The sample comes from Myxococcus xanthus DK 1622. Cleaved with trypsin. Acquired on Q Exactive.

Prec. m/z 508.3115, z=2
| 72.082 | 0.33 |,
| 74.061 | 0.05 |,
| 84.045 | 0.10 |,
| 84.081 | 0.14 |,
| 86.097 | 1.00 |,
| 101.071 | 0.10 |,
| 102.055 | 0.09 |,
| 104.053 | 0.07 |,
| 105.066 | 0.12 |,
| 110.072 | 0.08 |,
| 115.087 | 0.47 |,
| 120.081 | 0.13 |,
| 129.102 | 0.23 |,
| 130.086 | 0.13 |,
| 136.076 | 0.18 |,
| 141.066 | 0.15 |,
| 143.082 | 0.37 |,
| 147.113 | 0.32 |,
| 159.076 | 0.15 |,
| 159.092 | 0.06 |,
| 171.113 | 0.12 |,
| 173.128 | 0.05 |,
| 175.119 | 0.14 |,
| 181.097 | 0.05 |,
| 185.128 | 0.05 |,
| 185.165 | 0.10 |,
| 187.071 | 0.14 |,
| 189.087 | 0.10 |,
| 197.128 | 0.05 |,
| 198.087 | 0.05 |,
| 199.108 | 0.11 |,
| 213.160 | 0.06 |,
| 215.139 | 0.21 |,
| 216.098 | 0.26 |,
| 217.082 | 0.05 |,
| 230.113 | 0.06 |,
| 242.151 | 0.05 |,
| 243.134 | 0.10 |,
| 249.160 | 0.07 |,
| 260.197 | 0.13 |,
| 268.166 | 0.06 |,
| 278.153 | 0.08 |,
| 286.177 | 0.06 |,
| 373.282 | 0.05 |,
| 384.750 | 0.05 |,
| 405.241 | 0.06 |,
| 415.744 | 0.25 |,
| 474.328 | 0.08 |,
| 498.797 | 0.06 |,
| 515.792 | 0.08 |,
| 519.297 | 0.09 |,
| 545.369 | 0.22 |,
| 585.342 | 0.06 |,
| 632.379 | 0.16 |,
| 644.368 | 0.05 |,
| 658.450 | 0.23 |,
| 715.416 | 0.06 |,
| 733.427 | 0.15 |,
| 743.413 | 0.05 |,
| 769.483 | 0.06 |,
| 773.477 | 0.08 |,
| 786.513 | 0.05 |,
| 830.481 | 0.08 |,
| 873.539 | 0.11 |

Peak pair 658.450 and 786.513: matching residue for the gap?
The match is glutamine (Q): gap 128.063, residue mass 128.059.

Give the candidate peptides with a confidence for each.
AASQIATLLK [0.99]

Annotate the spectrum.
74.061 T immonium | 84.045 Q-NH3 immonium | 84.081 K-NH3 immonium | 86.097 L/I immonium | 101.071 Q immonium | 115.087 a2 | 129.102 y1-H2O | 130.086 y1-NH3 | 143.082 b2 | 147.113 y1 | 230.113 b3 | 260.197 y2 | 268.166 IAT-H2O internal | 286.177 IAT internal | 373.282 y3 | 384.750 y7-H2O^2 | 474.328 y4 | 545.369 y5 | 658.450 y6 | 769.483 y7-NH3 | 786.513 y7 | 873.539 y8
Further peaks fit a co-eluting peptide: ADPTLGALMK (2+, m/z 508.78): 187.071 b2 | 278.153 y2 | 519.297 y5 | 632.379 y6 | 733.427 y7 | 830.481 y8